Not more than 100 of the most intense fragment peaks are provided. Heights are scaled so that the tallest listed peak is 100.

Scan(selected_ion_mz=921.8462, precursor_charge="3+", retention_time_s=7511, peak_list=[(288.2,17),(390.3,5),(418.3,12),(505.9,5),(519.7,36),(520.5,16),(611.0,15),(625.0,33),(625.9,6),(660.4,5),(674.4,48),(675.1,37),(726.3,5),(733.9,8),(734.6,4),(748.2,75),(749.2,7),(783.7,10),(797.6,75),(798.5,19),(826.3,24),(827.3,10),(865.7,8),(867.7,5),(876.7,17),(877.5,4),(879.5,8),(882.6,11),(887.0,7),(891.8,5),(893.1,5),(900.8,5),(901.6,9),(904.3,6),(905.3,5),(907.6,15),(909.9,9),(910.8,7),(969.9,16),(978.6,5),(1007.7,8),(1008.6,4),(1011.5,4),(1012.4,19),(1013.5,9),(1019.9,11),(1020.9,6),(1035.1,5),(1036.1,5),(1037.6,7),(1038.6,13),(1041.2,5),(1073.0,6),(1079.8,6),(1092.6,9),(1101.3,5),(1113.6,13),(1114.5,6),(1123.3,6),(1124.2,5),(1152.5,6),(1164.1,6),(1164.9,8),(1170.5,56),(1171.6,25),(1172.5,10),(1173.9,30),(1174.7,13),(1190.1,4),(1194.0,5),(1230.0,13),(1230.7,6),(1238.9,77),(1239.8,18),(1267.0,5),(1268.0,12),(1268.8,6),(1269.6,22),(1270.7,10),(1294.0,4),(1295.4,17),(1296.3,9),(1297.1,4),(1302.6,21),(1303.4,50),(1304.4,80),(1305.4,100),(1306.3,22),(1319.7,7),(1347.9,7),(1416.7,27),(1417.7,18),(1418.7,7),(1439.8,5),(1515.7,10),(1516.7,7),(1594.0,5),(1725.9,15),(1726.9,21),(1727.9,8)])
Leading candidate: [TMTpro]-ITSK[TMTpro]PIVFVGTGQTYC[Carbamidomethyl]DLR
Confidence in the match: high, 99%
Modifications: a TMTpro tag on the N-terminus, a TMTpro tag on K4 and carbamidomethylation on C16
Formula: C112[13C]14H205N27[15N]4O35S
Monoisotopic mass: 2762.5286 Da
Mass error: -4.3 ppm
Share of listed intensity explained: 50%
Backbone bonds with an ion: 14 of 18
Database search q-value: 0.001
Peptide ends: one end was not made by the enzyme
Residues whose order the peaks leave open: P5-I6, G12-T14, C16-D17
Peaks accounted for: 288.2 y(2) | 390.3 a(1) | 418.3 b(1) | 519.7 b(4)^2 | 625.0 b(6)^2 | 674.4 b(7)^2 | 726.3 y(5) | 748.2 b(8)^2 | 797.6 b(9)^2 | 826.3 b(10)^2 | 867.7 b(11)-H2O^2 | 876.7 b(11)^2 | 1012.4 y(8) | 1013.5 y(8) M+1 | 1019.9 b(14)^2 | 1038.6 b(4) | 1079.8 y(16)^2 | 1101.3 b(15)^2 | 1113.6 y(9) | 1114.5 y(9) M+1 | 1123.3 y(17)^2 | 1152.5 y(10)-H2O | 1170.5 y(10) | 1171.6 y(10) M+1 | 1173.9 y(18)^2 | 1238.9 b(17)^2 | 1269.6 y(11) | 1270.7 y(11) M+1 | 1295.4 b(18)^2 | 1347.9 b(7) | 1416.7 y(12) | 1417.7 y(12) M+1 | 1515.7 y(13) | 1516.7 y(13) M+1 | 1594.0 b(9) | 1725.9 y(15)

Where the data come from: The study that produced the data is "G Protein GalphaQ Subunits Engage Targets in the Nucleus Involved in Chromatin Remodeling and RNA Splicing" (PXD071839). The sample was sourced from Homo sapiens. Recorded for this sample: strain: HEK293A; material: cells; extract: streptavidin pulldown of biotinylated proteins; multiplexed conditions: Galphaq(Q209L)-TurboID, Galphaq(wild type)-TurboID, TurboID-CaaX control. Proteolysis: trypsin. Acquisition details: instrument Orbitrap Fusion, fragmentation CID. Expect fragment mass errors of up to 0.5 m/z.